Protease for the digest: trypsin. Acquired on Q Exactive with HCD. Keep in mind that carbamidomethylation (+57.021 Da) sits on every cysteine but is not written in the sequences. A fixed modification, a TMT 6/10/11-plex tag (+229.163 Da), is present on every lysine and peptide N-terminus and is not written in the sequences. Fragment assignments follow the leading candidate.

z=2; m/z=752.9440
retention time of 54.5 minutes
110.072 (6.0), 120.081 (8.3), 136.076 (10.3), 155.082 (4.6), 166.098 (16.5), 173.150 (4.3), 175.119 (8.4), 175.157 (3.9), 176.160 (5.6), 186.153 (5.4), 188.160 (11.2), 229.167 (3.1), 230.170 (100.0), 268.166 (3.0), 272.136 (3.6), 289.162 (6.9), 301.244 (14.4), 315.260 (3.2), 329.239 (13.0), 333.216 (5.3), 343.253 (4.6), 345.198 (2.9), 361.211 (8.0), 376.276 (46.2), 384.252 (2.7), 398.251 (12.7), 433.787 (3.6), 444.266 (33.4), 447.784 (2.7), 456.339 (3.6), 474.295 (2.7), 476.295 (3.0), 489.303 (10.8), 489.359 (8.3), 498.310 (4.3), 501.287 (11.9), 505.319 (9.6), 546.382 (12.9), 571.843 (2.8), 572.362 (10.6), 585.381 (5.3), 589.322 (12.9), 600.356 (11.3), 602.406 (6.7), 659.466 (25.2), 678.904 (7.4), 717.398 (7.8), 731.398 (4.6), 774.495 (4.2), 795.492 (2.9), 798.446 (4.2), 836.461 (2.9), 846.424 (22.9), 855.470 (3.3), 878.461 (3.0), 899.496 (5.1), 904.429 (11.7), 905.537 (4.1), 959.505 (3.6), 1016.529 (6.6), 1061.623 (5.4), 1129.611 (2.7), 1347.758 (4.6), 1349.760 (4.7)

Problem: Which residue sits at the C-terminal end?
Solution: That is lysine (K).

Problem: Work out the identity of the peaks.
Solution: y1 at 376.276, y2 at 489.359, y3 at 546.382, y4 at 659.466, y5 at 774.495, y6 at 905.537, y8 at 1061.623, b1 at 329.239, b2 at 444.266, b3 at 501.287, b4 at 600.356, b5 at 731.398, b6 at 846.424, b7 at 959.505, b8 at 1016.529, b9 at 1129.611, a1 at 301.244, a4 at 572.362, tag ion at 230.170

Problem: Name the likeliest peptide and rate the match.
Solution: VDGVMDLGIK, probability 99%

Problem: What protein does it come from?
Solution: Complement component C8 beta chain (C8b, Q8BH35), residues 259 to 268 (not unique: other genes encoding it, 1).

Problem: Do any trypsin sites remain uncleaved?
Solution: No, none.

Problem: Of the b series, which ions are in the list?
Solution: b1, b2, b3, b4, b5, b6, b7, b8 and b9.